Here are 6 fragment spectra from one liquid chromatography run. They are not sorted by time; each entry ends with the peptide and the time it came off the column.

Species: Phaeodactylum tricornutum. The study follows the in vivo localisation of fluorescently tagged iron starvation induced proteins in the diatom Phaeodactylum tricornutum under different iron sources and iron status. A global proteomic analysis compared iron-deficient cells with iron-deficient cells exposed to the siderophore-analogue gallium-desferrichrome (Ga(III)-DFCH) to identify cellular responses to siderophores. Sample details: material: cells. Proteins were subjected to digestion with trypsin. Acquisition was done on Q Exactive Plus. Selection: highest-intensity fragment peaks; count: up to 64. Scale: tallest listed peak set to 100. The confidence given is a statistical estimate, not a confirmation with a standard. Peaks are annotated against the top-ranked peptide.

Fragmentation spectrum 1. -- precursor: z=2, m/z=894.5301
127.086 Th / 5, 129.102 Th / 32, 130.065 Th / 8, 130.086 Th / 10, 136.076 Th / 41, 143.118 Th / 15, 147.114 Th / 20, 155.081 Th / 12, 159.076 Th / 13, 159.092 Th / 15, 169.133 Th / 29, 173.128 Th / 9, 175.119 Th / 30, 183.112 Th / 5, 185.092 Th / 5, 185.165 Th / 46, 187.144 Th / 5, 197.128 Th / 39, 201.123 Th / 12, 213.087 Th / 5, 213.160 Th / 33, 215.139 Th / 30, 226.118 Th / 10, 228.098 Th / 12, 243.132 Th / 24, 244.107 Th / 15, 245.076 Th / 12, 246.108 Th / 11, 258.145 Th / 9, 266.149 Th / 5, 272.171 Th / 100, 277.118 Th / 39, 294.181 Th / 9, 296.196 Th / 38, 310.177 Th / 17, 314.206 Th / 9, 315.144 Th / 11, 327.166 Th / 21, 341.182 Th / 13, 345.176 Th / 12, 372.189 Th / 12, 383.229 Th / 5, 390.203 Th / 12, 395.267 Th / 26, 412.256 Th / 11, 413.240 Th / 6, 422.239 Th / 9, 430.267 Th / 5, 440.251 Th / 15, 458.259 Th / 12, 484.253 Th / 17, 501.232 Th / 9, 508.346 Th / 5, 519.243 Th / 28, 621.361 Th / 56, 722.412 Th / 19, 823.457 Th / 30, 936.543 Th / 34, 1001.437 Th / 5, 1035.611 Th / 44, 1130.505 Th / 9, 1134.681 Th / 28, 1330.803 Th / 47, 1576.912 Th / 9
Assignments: 129.102 [y1-18]; 130.086 [y1-17]; 136.076 [imm. Y]; 147.114 [y1]; 159.076 [internal-TG]; 169.133 [internal-PV-28]; 185.092 [internal-SP]; 185.165 [a2]; 187.144 [internal-LT-28]; 197.128 [internal-PV]; 213.160 [b2]; 215.139 [internal-LT]; 228.098 [internal-TGS-18]; 246.108 [internal-TGS]; 296.196 [b3-18]; 310.177 [y2]; 314.206 [b3]; 341.182 [internal-GSPV]; 383.229 [internal-SPVV]; 395.267 [internal-PVVV]; 413.240 [internal-ITTP]; 430.267 [a5]; 440.251 [b5-18]; 458.259 [b5]; 621.361 [y5]; 722.412 [y6]; 823.457 [y7]; 936.543 [y8]; 1035.611 [y9]; 1134.681 [y10]; 1330.803 [y12]
Best candidate: VLTGSPVVVITTPTIYK (very high)
Elution time: 60.5 minutes

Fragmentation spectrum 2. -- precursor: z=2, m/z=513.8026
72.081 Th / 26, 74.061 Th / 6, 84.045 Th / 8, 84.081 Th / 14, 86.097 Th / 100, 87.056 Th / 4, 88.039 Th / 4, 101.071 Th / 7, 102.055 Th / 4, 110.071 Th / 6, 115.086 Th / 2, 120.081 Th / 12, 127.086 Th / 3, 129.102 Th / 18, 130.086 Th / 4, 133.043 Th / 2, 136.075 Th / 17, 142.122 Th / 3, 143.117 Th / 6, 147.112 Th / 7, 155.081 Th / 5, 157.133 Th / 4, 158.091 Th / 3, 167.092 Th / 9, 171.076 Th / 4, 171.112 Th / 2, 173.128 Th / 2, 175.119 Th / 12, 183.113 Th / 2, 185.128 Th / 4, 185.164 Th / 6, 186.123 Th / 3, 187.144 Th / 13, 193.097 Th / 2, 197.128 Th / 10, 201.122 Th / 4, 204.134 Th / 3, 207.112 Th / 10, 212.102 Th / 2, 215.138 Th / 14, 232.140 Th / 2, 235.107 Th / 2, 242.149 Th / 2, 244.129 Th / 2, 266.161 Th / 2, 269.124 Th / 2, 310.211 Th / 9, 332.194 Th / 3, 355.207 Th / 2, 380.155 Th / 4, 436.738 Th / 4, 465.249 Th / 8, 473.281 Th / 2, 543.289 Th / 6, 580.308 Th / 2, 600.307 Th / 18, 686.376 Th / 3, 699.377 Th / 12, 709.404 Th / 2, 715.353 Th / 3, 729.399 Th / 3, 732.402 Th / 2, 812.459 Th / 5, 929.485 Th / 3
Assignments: 72.081 [imm. V]; 74.061 [imm. T]; 84.081 [imm. K-17]; 86.097 [imm. L/I]; 87.056 [imm. N]; 127.086 [internal-GP-28]; 129.102 [y1-18]; 130.086 [y1-17]; 147.112 [y1]; 155.081 [internal-GP]; 186.123 [y2-18]; 187.144 [a2]; 197.128 [b2-18]; 204.134 [y2]; 212.102 [internal-PN]; 215.138 [b2]; 269.124 [internal-GPN]; 310.211 [b3-18]; 332.194 [y4]; 543.289 [y6]; 600.307 [y7]; 699.377 [y8]; 812.459 [y9]
Best candidate: ITIVGPNGAGK (very high)
Elution time: 27.4 minutes

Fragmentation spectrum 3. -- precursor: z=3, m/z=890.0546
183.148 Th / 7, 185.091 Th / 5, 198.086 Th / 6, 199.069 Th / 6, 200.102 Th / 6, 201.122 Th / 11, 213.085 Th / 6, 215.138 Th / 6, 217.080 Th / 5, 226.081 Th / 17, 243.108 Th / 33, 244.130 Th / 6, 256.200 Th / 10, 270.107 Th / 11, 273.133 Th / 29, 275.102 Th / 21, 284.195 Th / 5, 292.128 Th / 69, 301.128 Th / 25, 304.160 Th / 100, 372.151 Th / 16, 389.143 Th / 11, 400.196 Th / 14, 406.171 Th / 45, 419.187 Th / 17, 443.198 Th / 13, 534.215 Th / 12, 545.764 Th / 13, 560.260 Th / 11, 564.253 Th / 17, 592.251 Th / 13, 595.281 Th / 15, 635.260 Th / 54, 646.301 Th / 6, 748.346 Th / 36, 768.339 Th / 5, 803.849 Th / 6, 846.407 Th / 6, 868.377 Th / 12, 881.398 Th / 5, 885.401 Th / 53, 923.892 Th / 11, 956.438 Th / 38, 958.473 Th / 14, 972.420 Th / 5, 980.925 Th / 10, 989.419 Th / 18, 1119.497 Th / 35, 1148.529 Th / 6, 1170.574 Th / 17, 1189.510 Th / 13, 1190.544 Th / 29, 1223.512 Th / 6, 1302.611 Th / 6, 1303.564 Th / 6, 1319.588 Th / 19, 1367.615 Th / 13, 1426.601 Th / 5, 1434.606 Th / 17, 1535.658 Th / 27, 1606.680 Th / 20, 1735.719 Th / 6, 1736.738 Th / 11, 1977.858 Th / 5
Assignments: 199.069 [internal-TD-18]; 215.138 [internal-IT]; 217.080 [internal-TD]; 243.108 [internal-QN]; 273.133 [internal-NW-28]; 275.102 [b2-17]; 292.128 [b2]; 301.128 [internal-NW]; 304.160 [y2]; 372.151 [internal-NQE]; 389.143 [b3-17]; 400.196 [internal-NWV]; 406.171 [b3]; 419.187 [y3]; 443.198 [y7(2+)]; 534.215 [y4]; 560.260 [y9(2+)]; 564.253 [a4]; 592.251 [b4]; 635.260 [y5]; 748.346 [y6]; 768.339 [y13(2+)]; 803.849 [y14(2+)]; 868.377 [y15(2+)]; 885.401 [y7]; 923.892 [y16-17(2+)]; 956.438 [y8]; 980.925 [y17-17(2+)]; 989.419 [y17(2+)]; 1119.497 [y9]; 1190.544 [y10]; 1319.588 [y11]; 1434.606 [y12]; 1535.658 [y13]; 1606.680 [y14]; 1735.719 [y15]; 1977.858 [y17]
Best candidate: YQNWVNQEATDEAYAHITDDER (very high)
Elution time: 50.3 minutes

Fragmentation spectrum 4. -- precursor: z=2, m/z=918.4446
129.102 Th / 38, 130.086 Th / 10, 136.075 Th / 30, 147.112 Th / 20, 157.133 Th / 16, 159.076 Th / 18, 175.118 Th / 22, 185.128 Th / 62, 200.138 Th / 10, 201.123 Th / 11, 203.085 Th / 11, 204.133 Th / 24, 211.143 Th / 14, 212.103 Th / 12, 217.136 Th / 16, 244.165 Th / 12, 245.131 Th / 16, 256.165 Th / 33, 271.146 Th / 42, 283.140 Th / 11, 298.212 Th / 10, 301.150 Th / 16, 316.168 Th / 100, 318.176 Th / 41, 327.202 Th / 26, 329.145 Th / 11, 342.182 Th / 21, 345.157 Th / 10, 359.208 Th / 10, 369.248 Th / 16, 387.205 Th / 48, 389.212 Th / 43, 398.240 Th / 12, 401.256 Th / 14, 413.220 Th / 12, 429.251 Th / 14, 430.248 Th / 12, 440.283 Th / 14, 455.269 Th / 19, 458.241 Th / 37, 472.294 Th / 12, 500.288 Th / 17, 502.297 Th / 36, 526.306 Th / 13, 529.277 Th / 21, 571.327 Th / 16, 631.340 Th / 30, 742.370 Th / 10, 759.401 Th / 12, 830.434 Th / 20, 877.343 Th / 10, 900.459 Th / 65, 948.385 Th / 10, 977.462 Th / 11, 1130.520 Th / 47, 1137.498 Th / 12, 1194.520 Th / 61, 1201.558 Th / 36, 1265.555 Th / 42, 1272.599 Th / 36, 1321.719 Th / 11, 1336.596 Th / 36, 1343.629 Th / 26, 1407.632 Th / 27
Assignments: 129.102 [y1-18]; 130.086 [y1-17]; 147.112 [y1]; 157.133 [a2]; 185.128 [b2]; 203.085 [internal-AM]; 204.133 [y2]; 217.136 [internal-ML-28]; 245.131 [internal-ML]; 256.165 [internal-LAA]; 301.150 [y3-17]; 316.168 [b3]; 318.176 [y3]; 327.202 [internal-LAAA]; 329.145 [internal-AQE]; 387.205 [internal-AMLA]; 389.212 [y4]; 401.256 [a4]; 429.251 [b4]; 472.294 [a5]; 500.288 [b5]; 502.297 [y5]; 571.327 [b6]; 631.340 [y6]; 742.370 [y7-17]; 759.401 [y7]; 830.434 [y8]; 977.462 [y9]; 1130.520 [y11-64]; 1137.498 [y10]; 1194.520 [y11]; 1201.558 [y12-64]; 1265.555 [y12]; 1272.599 [y13-64]; 1336.596 [y13]; 1343.629 [y14-64]; 1407.632 [y14]
Best candidate: LAMLAAAGC[Carbamidomethyl]M[Oxidation]AQELANGK (very high)
Elution time: 53.3 minutes

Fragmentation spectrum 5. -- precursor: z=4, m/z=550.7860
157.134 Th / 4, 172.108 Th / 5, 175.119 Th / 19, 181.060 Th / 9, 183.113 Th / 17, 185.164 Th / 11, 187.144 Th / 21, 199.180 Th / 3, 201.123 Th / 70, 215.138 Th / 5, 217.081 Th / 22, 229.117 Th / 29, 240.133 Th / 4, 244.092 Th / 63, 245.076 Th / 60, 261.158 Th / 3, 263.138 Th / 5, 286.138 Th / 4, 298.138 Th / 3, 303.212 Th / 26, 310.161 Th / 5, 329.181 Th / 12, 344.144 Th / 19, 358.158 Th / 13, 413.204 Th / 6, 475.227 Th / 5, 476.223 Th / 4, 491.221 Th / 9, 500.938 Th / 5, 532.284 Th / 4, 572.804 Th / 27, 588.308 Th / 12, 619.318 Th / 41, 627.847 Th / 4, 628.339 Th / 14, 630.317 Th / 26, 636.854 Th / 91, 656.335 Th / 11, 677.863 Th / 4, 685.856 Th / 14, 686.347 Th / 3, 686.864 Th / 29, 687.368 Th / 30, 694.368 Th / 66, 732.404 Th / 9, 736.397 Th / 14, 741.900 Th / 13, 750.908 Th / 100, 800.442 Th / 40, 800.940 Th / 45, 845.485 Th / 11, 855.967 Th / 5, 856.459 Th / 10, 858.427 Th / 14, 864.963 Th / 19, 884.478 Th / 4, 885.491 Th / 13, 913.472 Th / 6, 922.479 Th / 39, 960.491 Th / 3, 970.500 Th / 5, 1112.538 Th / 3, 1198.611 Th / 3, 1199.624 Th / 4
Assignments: 183.113 [internal-IS-18]; 201.123 [internal-IS]; 217.081 [internal-DE-28]; 229.117 [internal-DL]; 244.092 [b3]; 245.076 [internal-DE]; 286.138 [internal-GDL]; 303.212 [y2]; 310.161 [y5(2+)]; 344.144 [internal-DLD]; 358.158 [internal-LDE]; 500.938 [y13(3+)]; 532.284 [y4]; 619.318 [y5]; 627.847 [y11-18(2+)]; 628.339 [y11-17(2+)]; 636.854 [y11(2+)]; 685.856 [y12-17(2+)]; 694.368 [y12(2+)]; 732.404 [y6]; 741.900 [y13-18(2+)]; 750.908 [y13(2+)]; 800.442 [y14(2+)]; 800.940 [y14(2+) iso1]; 845.485 [y7]; 855.967 [y15-18(2+)]; 856.459 [y15-17(2+)]; 864.963 [y15(2+)]; 913.472 [y16-18(2+)]; 922.479 [y16(2+)]; 970.500 [y17-17(2+)]
Best candidate: AGDLDEVLDGVRDLISNDRK (very high)
Elution time: 71.5 minutes

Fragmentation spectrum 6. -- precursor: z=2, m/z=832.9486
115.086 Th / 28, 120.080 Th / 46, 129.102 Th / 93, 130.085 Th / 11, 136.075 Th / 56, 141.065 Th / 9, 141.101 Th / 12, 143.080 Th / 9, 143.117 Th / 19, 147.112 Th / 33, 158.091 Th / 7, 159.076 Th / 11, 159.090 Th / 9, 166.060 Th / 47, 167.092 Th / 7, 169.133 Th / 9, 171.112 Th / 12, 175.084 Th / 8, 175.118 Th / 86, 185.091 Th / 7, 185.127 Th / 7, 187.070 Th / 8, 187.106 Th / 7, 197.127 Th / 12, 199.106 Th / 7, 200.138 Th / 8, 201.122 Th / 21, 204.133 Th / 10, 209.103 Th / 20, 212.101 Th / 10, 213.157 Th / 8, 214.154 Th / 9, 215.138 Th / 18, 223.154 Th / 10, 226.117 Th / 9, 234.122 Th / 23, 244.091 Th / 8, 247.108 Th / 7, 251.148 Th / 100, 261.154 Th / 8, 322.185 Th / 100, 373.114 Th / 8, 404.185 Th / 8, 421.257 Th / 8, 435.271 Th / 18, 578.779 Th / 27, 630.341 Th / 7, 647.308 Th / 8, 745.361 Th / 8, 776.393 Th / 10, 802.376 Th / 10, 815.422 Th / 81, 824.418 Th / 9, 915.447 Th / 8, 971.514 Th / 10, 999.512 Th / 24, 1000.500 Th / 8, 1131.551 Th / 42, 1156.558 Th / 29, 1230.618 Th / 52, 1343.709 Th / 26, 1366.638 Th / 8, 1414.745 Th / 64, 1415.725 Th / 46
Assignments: 158.091 [y1-17]; 175.118 [y1]; 223.154 [a2]; 251.148 [b2]; 322.185 [b3]; 404.185 [y3]; 435.271 [b4]; 776.393 [y14(2+)]; 971.514 [y9]; 1131.551 [y10]; 1230.618 [y11]; 1343.709 [y12]; 1414.745 [y13]
Best candidate: IHAIVC[Carbamidomethyl]NAGVLLNDR (very high)
Elution time: 42.2 minutes